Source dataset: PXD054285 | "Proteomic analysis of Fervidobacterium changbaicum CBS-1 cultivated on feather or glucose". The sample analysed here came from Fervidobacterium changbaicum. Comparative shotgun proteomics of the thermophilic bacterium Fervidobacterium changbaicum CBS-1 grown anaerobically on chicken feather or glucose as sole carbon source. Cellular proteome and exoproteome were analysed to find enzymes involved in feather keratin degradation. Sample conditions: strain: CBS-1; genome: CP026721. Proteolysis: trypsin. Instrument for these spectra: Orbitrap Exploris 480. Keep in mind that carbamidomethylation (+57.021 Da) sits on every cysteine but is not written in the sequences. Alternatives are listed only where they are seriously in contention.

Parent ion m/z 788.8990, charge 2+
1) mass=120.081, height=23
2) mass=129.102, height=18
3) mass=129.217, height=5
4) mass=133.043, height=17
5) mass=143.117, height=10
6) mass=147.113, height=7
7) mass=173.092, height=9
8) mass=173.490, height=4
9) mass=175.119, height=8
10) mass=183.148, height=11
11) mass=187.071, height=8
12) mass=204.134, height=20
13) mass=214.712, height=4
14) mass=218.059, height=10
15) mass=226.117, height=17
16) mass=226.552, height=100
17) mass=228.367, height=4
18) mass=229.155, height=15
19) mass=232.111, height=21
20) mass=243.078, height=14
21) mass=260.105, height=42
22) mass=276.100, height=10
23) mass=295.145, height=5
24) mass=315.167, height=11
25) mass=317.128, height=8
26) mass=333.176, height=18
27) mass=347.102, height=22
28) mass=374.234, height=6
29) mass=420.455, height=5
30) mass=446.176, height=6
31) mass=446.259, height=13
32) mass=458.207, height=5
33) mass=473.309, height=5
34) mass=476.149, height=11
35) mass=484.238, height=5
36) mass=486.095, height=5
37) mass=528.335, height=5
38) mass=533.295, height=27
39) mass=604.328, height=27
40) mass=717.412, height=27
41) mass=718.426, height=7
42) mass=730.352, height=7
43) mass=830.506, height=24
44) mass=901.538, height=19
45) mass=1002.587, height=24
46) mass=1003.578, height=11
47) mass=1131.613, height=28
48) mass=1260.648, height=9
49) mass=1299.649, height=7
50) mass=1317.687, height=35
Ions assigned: 260.105 = b2, 1317.687 = y13, 1131.613 = y11, 717.412 = y7, 604.328 = y6, 533.295 = y5, 1002.587 = y10, 830.506 = y8, 347.102 = CGE internal, 232.111 = a2, 204.134 = y2, 901.538 = y9, 129.102 = y1-H2O, 333.176 = y3, 133.043 = imm C(cam), 446.259 = y4, 315.167 = y3-H2O, 218.059 = CG internal, 173.092 = TA internal, 1260.648 = y12, 317.128 = b3, 187.071 = GE internal, 147.113 = y1, 730.352 = y14-H2O++, 446.176 = b4
Sequences that fit: {"VCGEETALLASIEGK": "99%"}
Modified residues: only the fixed ones
Elemental formula: C66H113N17O25S
Calculated mass: 1575.7814 Da
Explained intensity: 60%
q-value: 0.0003
Organism: Fervidobacterium changbaicum
Precursor neutral mass: 1575.783 Da
Peptide ends: one end was not made by the enzyme
Residues whose order the peaks leave open: V1-C2